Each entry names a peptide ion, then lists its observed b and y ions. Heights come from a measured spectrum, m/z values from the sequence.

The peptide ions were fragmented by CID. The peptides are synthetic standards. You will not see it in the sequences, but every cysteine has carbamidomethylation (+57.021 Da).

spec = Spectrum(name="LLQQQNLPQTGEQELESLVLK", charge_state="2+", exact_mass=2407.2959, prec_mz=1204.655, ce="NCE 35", mz=[483.293,559.381,594.330,611.351,688.424,725.394,785.920,801.508,838.478,930.551,1027.542,1058.609,1063.589,1091.571,1148.113,1164.637,1187.652,1244.673,1345.721,1350.701,1478.760,1570.832,1607.802,1683.916,1720.886,1797.959,1849.929,1926.018], intensity=[2,3,2,2,3,5,2,2,26,2,4,4,3,4,2,5,5,12,8,2,1,100,1,7,1,6,1,1], annotation=["b4","y5","y10^2+","b5","y6","b6","y14^2+","y7","b7","y8","y18^2+","y9","b9","y19^2+","y20^2+","b10","y10","y11","y12","b12","b13","y14","b14","y15","b15","y16","b16","y17"])

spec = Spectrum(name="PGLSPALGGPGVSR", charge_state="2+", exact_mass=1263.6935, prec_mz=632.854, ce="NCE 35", mz=[262.151,268.166,355.198,418.241,452.250,455.759,499.275,515.294,523.287,572.315,584.328,629.337,693.393,742.421,750.414,813.458,847.467,910.510,997.543,1003.557,1090.589,1110.627,1167.648], intensity=[5,8,21,1,2,9,7,8,5,13,1,5,4,14,3,7,3,100,22,4,1,4,3], annotation=["y2","b3","b4","y4","b5","y10^2+","y11^2+","y5","b6","y6","y13^2+","y7","b8","y8","b9","y9","b10","y10","y11","b12","b13","y12","y13"])

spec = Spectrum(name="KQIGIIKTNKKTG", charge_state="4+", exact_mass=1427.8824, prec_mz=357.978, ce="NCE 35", mz=[177.087,214.137,217.142,257.161,274.164,297.187,305.182,324.687,327.221,332.878,334.882,353.889,370.245,375.577,388.735,391.584,418.275,427.266,433.277,434.270,441.792,445.277,451.957,501.819,530.330,540.350,586.872,648.367], intensity=[2,2,2,8,2,23,4,5,1,4,11,2,5,3,33,7,5,24,9,9,1,100,4,25,17,4,1,6], annotation=["y2","b4^2+","y4^2+","b2","y5^2+","y8^3+","y3","y6^2+","b6^2+","b9^3+","y9^3+","y10^3+","b3","b10^3+","y7^2+","y11^3+","b11^3+","b4","y4","y12^3+","b8^2+","y8^2+","b12^3+","y9^2+","y10^2+","b5","y11^2+","y6"])

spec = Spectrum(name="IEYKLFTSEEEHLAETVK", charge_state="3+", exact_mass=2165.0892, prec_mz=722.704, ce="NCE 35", mz=[243.134,246.181,347.229,399.229,406.197,463.751,476.271,491.766,528.272,534.292,547.309,556.287,592.793,620.808,636.309,647.376,660.393,685.330,686.833,753.859,760.367,794.445,797.452,810.401,816.909,845.920,880.957,895.492,910.441,926.494,960.965,962.489,982.524,1010.499,1027.010,1055.537,1111.567,1184.579,1240.610,1271.611,1369.652,1372.659], intensity=[14,3,11,11,7,4,5,1,4,8,24,3,4,3,29,20,25,17,26,16,51,9,20,13,100,5,42,5,18,12,12,100,3,8,9,5,4,5,4,4,7,4], annotation=["b2","y2","y3","y7^2+","b3","y8^2+","y4","b8^2+","y9^2+","b4","y5","b9^2+","y10^2+","b10^2+","y11^2+","b5","y6","b11^2+","y12^2+","b12^2+","y13^2+","b6","y7","b13^2+","y14^2+","b14^2+","y15^2+","b7","b15^2+","y8","b16^2+","y16^2+","b8","b17^2+","y17^2+","y9","b9","y10","b10","y11","b11","y12"])

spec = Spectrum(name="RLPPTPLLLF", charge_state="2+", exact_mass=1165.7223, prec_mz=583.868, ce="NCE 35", mz=[270.192,279.170,388.245,392.254,444.787,501.329,565.346,602.391,775.482,888.567,897.544,1001.651], intensity=[2,8,3,2,31,100,9,5,5,19,3,5], annotation=["b2","y2","b7^2+","y3","b8^2+","b9^2+","b5","y5","b7","b8","y8","b9"])

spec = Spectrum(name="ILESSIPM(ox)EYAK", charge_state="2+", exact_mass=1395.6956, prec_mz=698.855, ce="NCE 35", mz=[227.175,356.218,381.213,443.250,510.256,530.282,585.771,642.313,643.366,754.344,867.428,954.460,1041.492,1170.535,1179.560,1250.597], intensity=[4,4,3,2,1,6,5,3,23,100,15,8,14,16,1,1], annotation=["b2","b3","y3","b4","y4","b5","y10^2+","y11^2+","b6","y6","y7","y8","y9","y10","b10","b11"])

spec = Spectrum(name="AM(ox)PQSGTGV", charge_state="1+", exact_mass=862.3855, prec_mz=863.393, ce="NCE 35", mz=[420.209,444.191,531.223,588.245,645.320,689.292,746.314], intensity=[2,3,4,4,100,8,4], annotation=["y5","b4","b5","b6","y7","b7","b8"])

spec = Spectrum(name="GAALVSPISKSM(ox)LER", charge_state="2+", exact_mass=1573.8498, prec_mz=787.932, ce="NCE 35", mz=[313.187,412.255,499.287,538.792,582.308,631.842,651.313,688.384,709.424,723.903,759.421,779.408,866.440,979.524,1076.577,1163.609,1262.677,1400.745], intensity=[14,10,10,14,29,14,14,19,5,14,10,19,19,5,100,100,24,10], annotation=["b4","b5","b6","y9^2+","y10^2+","y11^2+","y5","y12^2+","b8","y13^2+","y14^2+","y6","y7","y8","y9","y10","y11","b14"])

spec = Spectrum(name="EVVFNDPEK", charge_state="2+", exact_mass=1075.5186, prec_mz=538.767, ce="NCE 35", mz=[229.118,276.155,328.187,373.208,375.177,424.711,475.255,488.235,589.298,602.278,704.325,749.346,848.415,930.420], intensity=[13,1,5,21,6,69,2,51,2,65,3,100,42,1], annotation=["b2","y2","b3","y3","y6^2+","y7^2+","b4","y4","b5","y5","b6","y6","y7","b8"])

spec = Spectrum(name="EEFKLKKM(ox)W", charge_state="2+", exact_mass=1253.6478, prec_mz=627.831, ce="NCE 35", mz=[259.092,352.133,388.221,406.161,425.254,452.269,480.228,498.789,525.786,534.256,563.310,608.323,647.340,721.407,775.435,849.502,903.530,996.570], intensity=[11,19,4,26,4,4,26,100,63,37,22,48,15,33,15,15,22,11], annotation=["b2","y2","b6^2+","b3","y6^2+","b7^2+","y3","y7^2+","b8^2+","b4","y8^2+","y4","b5","y5","b6","y6","b7","y7"])

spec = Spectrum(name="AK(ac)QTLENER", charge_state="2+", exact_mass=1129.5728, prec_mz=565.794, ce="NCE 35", mz=[175.119,242.150,304.162,370.208,418.204,445.222,471.256,530.275,547.247,584.340,660.331,713.383,761.379,827.426,889.437,956.468], intensity=[2,43,5,19,23,3,10,9,55,19,18,11,52,3,100,5], annotation=["y1","b2","y2","b3","y3","y7^2+","b4","y8^2+","y4","b5","y5","b6","y6","b7","y7","b8"])

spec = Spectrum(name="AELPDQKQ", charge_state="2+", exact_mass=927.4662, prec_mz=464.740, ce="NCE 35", mz=[147.076,201.087,275.171,308.158,314.171,364.701,403.230,411.224,429.222,518.257,526.251,615.310,654.309,728.394,782.404], intensity=[2,39,3,4,38,42,5,2,6,3,3,100,3,31,7], annotation=["y1","b2","y2","y5^2+","b3","y6^2+","y3","b4","y7^2+","y4","b5","y5","b6","y6","b7"])